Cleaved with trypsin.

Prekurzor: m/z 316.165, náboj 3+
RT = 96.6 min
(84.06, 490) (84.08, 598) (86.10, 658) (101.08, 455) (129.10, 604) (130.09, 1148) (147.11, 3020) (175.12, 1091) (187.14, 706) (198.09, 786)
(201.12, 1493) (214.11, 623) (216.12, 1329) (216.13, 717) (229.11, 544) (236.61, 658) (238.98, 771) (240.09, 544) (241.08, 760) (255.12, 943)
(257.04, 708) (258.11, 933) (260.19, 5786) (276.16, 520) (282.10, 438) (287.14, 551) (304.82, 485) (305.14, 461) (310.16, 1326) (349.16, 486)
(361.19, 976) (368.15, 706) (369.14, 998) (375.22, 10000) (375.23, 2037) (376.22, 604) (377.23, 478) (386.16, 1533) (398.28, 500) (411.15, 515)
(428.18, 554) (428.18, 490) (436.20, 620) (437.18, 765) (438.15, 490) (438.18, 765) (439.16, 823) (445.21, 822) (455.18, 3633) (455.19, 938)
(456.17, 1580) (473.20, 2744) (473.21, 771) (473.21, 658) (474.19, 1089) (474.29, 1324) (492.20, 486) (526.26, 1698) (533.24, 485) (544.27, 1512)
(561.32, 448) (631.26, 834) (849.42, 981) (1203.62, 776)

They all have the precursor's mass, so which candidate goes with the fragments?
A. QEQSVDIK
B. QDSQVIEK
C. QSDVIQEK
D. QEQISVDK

The answer is A. Series b and y, matched ions: 8 for A, 1 for B, 1 for C and 4 for D.

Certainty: very high
Peak identities: imm(L/I) at 86.10, y1-NH3 at 130.09, y1 at 147.11, b2-H2O at 240.09, b2-NH3 at 241.08, b2 at 258.11, y2 at 260.19, precursor-H2O+++ at 310.16, b3-H2O at 368.15, b3-NH3 at 369.14, y3 at 375.22, b3 at 386.16, b4-H2O at 455.19, b4-NH3 at 456.17, b4 at 473.20, y4 at 474.29, y5 at 561.32